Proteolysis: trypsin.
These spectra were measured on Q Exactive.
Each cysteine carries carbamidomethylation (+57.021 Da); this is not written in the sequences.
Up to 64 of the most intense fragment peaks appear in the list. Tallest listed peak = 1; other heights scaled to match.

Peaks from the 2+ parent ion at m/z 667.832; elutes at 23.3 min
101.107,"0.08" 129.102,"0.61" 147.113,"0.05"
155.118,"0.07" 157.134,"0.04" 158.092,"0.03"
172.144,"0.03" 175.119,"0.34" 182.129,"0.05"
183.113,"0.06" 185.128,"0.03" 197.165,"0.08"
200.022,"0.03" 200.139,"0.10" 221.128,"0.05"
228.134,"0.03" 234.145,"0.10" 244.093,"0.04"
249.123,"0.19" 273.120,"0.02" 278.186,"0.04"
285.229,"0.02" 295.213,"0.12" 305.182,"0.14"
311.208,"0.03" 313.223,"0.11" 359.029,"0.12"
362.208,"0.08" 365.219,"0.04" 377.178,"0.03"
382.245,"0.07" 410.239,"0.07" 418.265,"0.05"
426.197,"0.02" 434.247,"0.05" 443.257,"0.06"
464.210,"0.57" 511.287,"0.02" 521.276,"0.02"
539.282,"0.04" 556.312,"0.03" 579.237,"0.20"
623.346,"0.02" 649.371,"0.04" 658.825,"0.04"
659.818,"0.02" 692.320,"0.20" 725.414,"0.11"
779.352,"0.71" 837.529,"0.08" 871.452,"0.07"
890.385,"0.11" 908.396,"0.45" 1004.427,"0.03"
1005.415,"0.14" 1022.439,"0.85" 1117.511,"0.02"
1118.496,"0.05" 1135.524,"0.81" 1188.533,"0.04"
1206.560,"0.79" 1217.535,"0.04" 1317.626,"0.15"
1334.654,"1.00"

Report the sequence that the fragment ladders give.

The precursor at m/z 667.832, charge 2+, has a neutral mass of 1333.649 Da.

y ions, from the C-terminus, starting at water plus a proton (19.018):
y1 175.119: +156.101 = R
y3 377.178: +202.059 = a gap that fits A + M, or D + S (order open)
y4 464.210: +87.032 = S
y5 579.237: +115.027 = D
y6 692.320: +113.083 = L/I
y7 779.352: +87.032 = S
y8 908.396: +129.044 = E
y9 1022.439: +114.043 = N
y10 1135.524: +113.085 = L/I
y11 1206.560: +71.036 = A
Difference between MH+ and the last y ion: 128.10 = K

b-ion ladder, read starting at the N-terminus, from a single proton (1.007):
b2 200.139: +199.132 = a gap that fits A + K (order open)
b3 313.223: +113.084 = L/I
b5 556.312: +243.089 = a gap that fits D + Q, or E + N, or G + W (order open)
b 871.452: +315.140 = a gap that fits E + W (order open)

So far the sequence reads KALNESLDS<202.059>R, with masses in place of the unread parts. Each L may be isoleucine.

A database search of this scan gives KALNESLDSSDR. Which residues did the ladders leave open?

202.059: SD, 202.059 by calculation
Peptide mass: 1333.647 Da (calculated).

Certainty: 99%
Ions assigned: 101.107 (a1); 157.134 (internal AL-CO); 158.092 (y1-NH3); 172.144 (a2); 175.119 (y1); 182.129 (b2-H2O); 183.113 (b2-NH3); 185.128 (internal AL); 200.139 (b2); 228.134 (internal LN); 244.093 (internal NE); 273.120 (y2-NH3); 285.229 (a3); 295.213 (b3-H2O); 313.223 (b3); 377.178 (y3); 410.239 (b4-NH3); 464.210 (y4); 539.282 (b5-NH3); 556.312 (b5); 579.237 (y5); 658.825 (parent-H2O++); 692.320 (y6); 779.352 (y7); 871.452 (b8); 890.385 (y8-H2O); 908.396 (y8); 1004.427 (y9-H2O); 1005.415 (y9-NH3); 1022.439 (y9); 1117.511 (y10-H2O); 1118.496 (y10-NH3); 1135.524 (y10); 1206.560 (y11); 1334.654 (parent)